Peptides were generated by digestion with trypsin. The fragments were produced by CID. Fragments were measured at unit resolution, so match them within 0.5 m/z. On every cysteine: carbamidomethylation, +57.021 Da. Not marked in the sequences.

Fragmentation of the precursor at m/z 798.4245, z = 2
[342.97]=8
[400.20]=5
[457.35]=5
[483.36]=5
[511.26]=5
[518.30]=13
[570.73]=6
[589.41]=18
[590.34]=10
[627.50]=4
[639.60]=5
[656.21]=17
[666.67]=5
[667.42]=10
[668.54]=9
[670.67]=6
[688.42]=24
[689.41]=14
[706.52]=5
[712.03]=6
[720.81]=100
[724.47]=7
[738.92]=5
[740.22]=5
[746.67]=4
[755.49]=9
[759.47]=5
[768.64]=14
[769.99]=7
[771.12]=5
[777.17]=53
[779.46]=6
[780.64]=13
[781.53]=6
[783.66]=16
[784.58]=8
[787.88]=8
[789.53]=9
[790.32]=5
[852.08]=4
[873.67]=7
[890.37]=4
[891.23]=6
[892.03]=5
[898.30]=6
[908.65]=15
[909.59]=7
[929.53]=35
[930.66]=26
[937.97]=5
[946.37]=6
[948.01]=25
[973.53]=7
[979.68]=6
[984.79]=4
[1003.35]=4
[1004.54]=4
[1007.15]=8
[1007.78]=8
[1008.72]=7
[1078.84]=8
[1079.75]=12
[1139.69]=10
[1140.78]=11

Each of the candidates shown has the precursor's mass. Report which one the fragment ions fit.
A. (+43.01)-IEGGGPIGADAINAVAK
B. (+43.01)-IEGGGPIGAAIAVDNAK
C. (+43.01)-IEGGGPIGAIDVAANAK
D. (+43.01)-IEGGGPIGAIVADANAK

D

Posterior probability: 85%
Ion assignments:
- 400.20: b4
- 457.35: b5
- 518.30: y5
- 589.41: y6
- 627.50: y14++
- 656.21: y15++
- 667.42: b7
- 688.42: y7
- 689.41: y7 M+1
- 720.81: y16++
- 724.47: b8
- 789.53: p-H2O++
- 908.65: b10
- 909.59: b10 M+1
- 929.53: y10
- 930.66: y10 M+1
- 1139.69: y12